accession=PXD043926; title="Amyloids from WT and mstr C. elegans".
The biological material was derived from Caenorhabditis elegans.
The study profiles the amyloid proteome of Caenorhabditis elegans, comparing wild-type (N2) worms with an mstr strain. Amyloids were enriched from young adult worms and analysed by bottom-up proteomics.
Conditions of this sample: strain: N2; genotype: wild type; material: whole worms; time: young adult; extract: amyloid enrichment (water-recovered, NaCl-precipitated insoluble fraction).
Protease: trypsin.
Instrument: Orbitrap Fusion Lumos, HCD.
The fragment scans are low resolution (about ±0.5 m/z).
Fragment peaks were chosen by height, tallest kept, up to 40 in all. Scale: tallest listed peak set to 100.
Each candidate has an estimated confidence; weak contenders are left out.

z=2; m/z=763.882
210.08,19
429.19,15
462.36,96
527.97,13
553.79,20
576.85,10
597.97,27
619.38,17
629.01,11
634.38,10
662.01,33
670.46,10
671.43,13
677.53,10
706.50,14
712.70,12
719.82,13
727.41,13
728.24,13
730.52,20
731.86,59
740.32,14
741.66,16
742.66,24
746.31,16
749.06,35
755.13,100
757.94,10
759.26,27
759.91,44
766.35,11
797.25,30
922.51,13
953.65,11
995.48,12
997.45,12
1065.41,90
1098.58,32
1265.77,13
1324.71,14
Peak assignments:
y4	462.36
y6 +GD	634.38
y7 +Y	797.25
y9 +SI	997.45
y10 +T	1098.58
y12(2+) +SR	671.43
b4	429.19
b7 +TSI	730.52
b10 +YGD	1065.41
b11(2+) +S	576.85
b12 +L	1265.77
a9	922.51
y12-NH3 or a13	1324.71
prec-H2O(2+)	755.13
ID: ANSRTSIYGDSLSR
How sure: 0.99
Elemental formula: C62H103N21O24
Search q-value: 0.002
Source protein: Aggrecan core protein (CELE_T23E7.2, H2KZS2)
Taxon: Caenorhabditis elegans
Measured neutral mass: 1525.749 Da